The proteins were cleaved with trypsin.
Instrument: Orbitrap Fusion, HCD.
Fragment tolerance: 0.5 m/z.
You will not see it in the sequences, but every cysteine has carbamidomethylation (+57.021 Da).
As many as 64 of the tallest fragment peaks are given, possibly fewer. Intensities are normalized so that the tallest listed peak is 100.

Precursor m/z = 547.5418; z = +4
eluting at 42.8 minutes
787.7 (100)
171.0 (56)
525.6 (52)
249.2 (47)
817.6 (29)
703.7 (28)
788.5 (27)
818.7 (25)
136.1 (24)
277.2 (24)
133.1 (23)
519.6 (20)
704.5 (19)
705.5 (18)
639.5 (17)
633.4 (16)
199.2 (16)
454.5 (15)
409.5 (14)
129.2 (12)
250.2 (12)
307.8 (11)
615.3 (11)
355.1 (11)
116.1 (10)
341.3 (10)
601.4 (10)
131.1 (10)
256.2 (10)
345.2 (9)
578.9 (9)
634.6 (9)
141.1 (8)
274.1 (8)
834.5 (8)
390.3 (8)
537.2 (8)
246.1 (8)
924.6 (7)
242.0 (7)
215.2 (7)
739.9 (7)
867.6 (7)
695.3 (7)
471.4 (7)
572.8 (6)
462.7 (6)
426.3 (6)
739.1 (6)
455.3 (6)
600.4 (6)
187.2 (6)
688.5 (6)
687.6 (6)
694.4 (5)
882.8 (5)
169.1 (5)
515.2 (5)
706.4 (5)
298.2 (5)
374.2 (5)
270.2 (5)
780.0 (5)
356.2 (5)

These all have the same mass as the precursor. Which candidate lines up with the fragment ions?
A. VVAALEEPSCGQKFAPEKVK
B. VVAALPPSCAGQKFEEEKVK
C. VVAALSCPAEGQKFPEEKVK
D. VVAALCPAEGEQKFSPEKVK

Candidate D, VVAALCPAEGEQKFSPEKVK.

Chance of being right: 99%
Peak annotations: a2 (171.0) | b2 (199.2) | y2 (246.1) | b3 (270.2) | b4 (341.3) | y3 (374.2) | b5 (454.5) | b5 M+1 (455.3) | y14(3+) (525.6) | y15(3+) (578.9) | y5 (600.4) | y10-H2O(2+) (601.4) | y6 (687.6) | y12(2+) (703.7) | y13(2+) (739.1) | y14(2+) (787.7) | y7 (834.5) | y15(2+) (867.6)